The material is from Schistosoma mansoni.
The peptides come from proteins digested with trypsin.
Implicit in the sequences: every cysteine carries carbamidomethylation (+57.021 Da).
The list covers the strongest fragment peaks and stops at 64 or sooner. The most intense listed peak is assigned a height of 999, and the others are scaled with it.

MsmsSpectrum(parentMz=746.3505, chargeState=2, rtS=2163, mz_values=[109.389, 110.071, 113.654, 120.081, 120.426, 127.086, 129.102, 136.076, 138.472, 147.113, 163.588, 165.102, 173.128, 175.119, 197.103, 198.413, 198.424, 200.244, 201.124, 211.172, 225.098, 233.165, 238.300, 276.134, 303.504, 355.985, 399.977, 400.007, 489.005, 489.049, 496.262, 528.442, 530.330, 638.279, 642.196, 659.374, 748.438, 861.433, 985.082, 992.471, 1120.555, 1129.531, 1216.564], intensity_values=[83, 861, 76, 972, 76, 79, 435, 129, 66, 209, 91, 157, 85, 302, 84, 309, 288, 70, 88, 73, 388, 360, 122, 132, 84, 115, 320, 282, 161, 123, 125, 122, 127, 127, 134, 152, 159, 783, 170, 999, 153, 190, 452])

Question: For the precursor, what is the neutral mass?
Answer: That works out to 1490.686 Da: (m/z − 1.00728) × 2.

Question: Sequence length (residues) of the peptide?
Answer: Its length is 12 residues.

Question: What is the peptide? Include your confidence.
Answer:
- FQSHMSDEEIIR (prob. 0.99)

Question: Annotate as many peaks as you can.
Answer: 110.071 (immonium H) | 120.081 (immonium F) | 175.119 (y1) | 197.103 (internal SH-CO) | 225.098 (internal SH) | 276.134 (b2) | 530.330 (y4) | 659.374 (y5) | 861.433 (y7) | 992.471 (y8) | 1129.531 (y9) | 1216.564 (y10)

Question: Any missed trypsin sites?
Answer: Zero.

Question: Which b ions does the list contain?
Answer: b2.

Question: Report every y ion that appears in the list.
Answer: y1, y4, y5, y7, y8, y9 and y10.